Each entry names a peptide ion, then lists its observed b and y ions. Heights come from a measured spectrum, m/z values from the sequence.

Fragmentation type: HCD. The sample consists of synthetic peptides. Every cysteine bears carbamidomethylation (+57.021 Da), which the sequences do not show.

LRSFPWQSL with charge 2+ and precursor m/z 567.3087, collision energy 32
132.102 31 [y1]
219.134 62 [y2]
252.650 3 [b4(2+)]
270.192 7 [b2]
301.176 31 [b5(2+)]
347.193 5 [y3]
357.224 8 [b3]
394.216 22 [b6(2+)]
458.245 11 [b7(2+)]
501.761 5 [b8(2+)]
504.293 100 [b4]
601.346 17 [b5]
630.325 7 [y5]
787.425 92 [b6]
915.484 73 [b7]
1002.516 8 [b8]
1020.526 2 [y8]

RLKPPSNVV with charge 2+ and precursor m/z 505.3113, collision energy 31
118.086 7 [y1]
217.155 12 [y2]
248.174 5 [b4(2+)]
270.192 7 [b2]
340.216 31 [b6(2+)]
397.238 48 [b7(2+)]
398.287 33 [b3]
446.772 100 [b8(2+)]
495.340 5 [b4]
515.282 2 [y5]
592.393 5 [b5]
612.335 40 [y6]
679.425 14 [b6]
793.468 38 [b7]
892.536 5 [b8]

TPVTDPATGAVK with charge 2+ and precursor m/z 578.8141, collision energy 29
147.113 8 [y1]
199.108 32 [b2]
246.181 5 [y2]
298.176 32 [b3]
317.218 2 [y3]
322.192 3 [y7(2+)]
374.240 5 [y4]
379.706 2 [y8(2+)]
399.224 10 [b4]
475.287 6 [y5]
479.764 3 [y10(2+)]
514.251 20 [b5]
528.290 78 [y11(2+)]
546.325 3 [y6]
643.377 90 [y7]
682.341 2 [b7]
758.404 36 [y8]
783.388 1 [b8]
840.410 2 [b9]
859.452 100 [y9]
911.447 5 [b10]
958.520 45 [y10]
1010.515 3 [b11]
1055.573 4 [y11]

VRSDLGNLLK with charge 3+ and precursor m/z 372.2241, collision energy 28
147.113 19 [y1]
229.622 8 [b4(2+)]
256.177 4 [b2]
260.197 15 [y2]
286.164 2 [b5(2+)]
343.209 2 [b3]
373.281 8 [y3]
458.236 100 [b4]
487.324 9 [y4]
508.298 3 [y9(2+)]
544.345 31 [y5]
571.320 8 [b5]
628.341 11 [b6]
657.429 1 [y6]
742.384 9 [b7]
855.468 1 [b8]

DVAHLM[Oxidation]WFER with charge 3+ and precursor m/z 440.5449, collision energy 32
175.119 67 [y1]
215.103 29 [b2]
304.162 50 [y2]
423.199 17 [b4]
435.202 8 [b7(2+)]
451.230 83 [y3]
517.747 75 [y7(2+)]
536.283 21 [b5]
553.266 58 [y8(2+)]
637.309 100 [y4]
683.318 17 [b6]
784.345 50 [y5]
897.429 79 [y6]

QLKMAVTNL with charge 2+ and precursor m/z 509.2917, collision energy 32
132.102 100 [y1]
242.150 21 [b2]
246.145 98 [y2]
336.199 4 [b6(2+)]
347.193 29 [y3]
370.245 15 [b3]
443.744 16 [b8(2+)]
501.285 23 [b4]
572.323 57 [b5]
671.391 58 [b6]
776.433 27 [y7]
886.482 26 [b8]